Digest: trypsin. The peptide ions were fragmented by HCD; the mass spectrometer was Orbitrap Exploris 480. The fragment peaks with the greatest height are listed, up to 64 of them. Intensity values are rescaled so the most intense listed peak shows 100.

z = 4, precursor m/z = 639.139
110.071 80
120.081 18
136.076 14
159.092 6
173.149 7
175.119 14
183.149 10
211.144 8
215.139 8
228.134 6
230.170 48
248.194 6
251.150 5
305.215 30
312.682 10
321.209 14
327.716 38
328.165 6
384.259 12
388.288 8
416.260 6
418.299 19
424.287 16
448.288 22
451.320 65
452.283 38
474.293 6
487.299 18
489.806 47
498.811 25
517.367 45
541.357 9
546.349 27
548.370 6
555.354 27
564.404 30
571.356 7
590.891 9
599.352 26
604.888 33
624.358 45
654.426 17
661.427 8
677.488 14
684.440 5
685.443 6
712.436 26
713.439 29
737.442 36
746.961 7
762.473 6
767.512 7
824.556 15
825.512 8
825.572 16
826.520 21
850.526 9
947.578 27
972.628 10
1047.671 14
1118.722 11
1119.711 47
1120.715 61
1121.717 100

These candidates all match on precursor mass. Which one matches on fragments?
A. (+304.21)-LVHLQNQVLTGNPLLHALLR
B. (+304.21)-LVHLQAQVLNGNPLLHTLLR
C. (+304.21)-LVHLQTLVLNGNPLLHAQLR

Answer: C

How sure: high
What each peak is:
- imm H, 110.071
- y1, 175.119
- PL-28 internal, 183.149
- PL internal, 211.144
- TL internal, 215.139
- LN internal, 228.134
- HL internal, 251.150
- intact tag, 305.215
- y5^2+, 312.682
- b3^2+, 327.716
- b4^2+, 384.259
- y3, 416.260
- b1, 418.299
- b5^2+, 448.288
- y8^2+, 474.293
- y4, 487.299
- b6-18^2+, 489.806
- b6^2+, 498.811
- b2, 517.367
- b7-18^2+, 546.349
- b7^2+, 555.354
- b8^2+, 604.888
- y5, 624.358
- b3, 654.426
- b9^2+, 661.427
- y6, 737.442
- b11^2+, 746.961
- b4, 767.512
- y7, 850.526
- y8, 947.578